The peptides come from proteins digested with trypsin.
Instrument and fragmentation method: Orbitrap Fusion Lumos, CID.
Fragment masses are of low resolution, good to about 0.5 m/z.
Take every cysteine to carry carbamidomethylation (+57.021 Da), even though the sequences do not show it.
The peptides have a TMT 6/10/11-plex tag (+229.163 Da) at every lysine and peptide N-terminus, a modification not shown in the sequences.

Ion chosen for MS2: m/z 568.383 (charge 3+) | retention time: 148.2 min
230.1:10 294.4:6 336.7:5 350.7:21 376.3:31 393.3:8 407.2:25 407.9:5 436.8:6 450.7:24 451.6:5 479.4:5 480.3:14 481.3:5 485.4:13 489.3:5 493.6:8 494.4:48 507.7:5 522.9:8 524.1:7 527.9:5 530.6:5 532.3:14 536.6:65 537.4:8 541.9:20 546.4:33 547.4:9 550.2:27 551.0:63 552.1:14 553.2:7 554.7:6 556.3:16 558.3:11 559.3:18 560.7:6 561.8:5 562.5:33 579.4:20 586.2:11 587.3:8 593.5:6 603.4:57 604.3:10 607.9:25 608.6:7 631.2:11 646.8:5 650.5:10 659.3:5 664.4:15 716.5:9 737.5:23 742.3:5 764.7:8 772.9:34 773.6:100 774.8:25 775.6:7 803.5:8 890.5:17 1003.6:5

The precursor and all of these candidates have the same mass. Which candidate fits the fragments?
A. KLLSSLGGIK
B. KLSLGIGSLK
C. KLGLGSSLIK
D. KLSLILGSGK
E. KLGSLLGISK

(A)

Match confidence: confident, 99%
Peak identities: 294.4 = b1++ | 350.7 = b2++ | 376.3 = y1 | 393.3 = y6-H2O++ | 407.2 = b3++ | 450.7 = b4++ | 485.4 = b5-H2O++ | 489.3 = y2 | 494.4 = b5++ | 541.9 = b6-H2O++ | 546.4 = y3 | 547.4 = y3 iso1 | 551.0 = b6++ | 559.3 = y9++ or a1 | 562.5 = prec-H2O+++ | 579.4 = b7++ | 603.4 = y4 | 604.3 = y4 iso1 | 607.9 = b8++ | 664.4 = b9++ | 716.5 = y5 | 803.5 = y6 | 890.5 = y7 | 1003.6 = y8